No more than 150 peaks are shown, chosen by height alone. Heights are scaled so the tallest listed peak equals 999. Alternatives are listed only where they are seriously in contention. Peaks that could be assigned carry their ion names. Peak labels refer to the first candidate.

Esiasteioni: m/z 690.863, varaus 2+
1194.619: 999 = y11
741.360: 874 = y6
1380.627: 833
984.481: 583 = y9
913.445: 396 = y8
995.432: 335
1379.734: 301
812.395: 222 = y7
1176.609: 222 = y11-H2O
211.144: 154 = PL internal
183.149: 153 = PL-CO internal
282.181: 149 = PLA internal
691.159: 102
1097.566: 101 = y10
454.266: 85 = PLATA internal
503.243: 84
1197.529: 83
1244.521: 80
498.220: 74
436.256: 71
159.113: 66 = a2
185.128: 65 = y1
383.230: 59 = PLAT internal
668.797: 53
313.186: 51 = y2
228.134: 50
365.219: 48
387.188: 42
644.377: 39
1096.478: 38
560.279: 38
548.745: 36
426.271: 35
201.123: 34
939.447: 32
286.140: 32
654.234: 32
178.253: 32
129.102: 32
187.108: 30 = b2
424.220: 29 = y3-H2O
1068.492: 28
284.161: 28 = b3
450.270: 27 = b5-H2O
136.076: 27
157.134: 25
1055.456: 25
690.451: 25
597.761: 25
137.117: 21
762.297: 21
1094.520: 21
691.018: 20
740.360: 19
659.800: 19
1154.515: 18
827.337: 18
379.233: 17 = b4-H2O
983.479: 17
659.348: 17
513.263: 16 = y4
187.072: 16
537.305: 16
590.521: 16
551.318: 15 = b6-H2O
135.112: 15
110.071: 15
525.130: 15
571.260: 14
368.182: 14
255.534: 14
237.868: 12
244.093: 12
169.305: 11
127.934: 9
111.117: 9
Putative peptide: SVPLATAPMAEQR[Label:13C(6)15N(4)], very high, 99%
Mods: a heavy SILAC label on R13 | Explained intensity: 59% | Bonds covered: 9 of 12 | Neutral mass: 1379.711 Da

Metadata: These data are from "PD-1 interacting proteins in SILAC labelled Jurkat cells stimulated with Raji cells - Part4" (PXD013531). The sample was taken from Homo sapiens. Recorded for this sample: strain: Jurkat T cells with heavy-labelled Raji B cells; material: PD-1-OST affinity-purified complexes from cell lysate; extract: Strep-Tactin affinity purification. The protease here was trypsin. Tandem mass spectra were obtained on Orbitrap Fusion Lumos. These are deconvoluted peaks, so an ion of higher charge, the precursor included, can appear at its 1+ m/z.